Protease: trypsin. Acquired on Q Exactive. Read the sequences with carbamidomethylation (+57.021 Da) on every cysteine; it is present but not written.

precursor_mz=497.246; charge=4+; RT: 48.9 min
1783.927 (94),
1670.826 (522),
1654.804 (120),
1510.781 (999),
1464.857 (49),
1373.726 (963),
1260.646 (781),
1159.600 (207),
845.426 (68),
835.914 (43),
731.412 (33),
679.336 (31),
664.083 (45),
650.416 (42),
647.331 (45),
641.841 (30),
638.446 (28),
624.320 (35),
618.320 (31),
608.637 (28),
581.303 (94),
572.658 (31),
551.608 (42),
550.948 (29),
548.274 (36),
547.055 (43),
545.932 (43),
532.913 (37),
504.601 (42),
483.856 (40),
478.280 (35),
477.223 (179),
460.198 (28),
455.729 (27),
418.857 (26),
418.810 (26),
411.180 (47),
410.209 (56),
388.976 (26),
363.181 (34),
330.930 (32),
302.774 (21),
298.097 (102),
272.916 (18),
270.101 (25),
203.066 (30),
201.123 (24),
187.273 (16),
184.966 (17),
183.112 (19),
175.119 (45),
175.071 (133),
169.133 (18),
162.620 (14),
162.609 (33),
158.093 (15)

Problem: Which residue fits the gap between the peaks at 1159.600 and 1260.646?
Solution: Peak-to-peak difference 101.046; matches threonine (T), residue mass 101.048.

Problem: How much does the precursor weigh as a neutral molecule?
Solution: The expression (m/z − 1.00728) × 4 evaluates to 1984.955 Da.

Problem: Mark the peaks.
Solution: 158.093 = y1-NH3+, 175.071 = a2+, 175.119 = y1+, 183.112 = int SL-H2O, 201.123 = int SL, 203.066 = b2+, 270.101 = int CH-CO, 298.097 = int CH, 363.181 = y3+, 411.180 = int LCH, 460.198 = y4-NH3+, 477.223 = y4+, 624.320 = y17+++, 647.331 = y6+, 835.914 = y15++, 845.426 = y8+, 1159.600 = y11+, 1260.646 = y12+, 1373.726 = y13+, 1510.781 = y14+, 1670.826 = y15+

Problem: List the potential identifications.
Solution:
1) DSLCHLTSARPTAVNMGR: very strong

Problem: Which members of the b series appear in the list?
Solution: b2.

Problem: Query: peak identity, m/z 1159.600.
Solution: The m/z 1159.600 peak is y11+, meaning the last 11 residues (SARPTAVNMGR), charge 1+.

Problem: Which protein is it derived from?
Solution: Methylthioribose-1-phosphate isomerase (mri1, A0A6P6KEN0, Carassius auratus), residues 78 to 95; number of other genes with the same peptide: 1.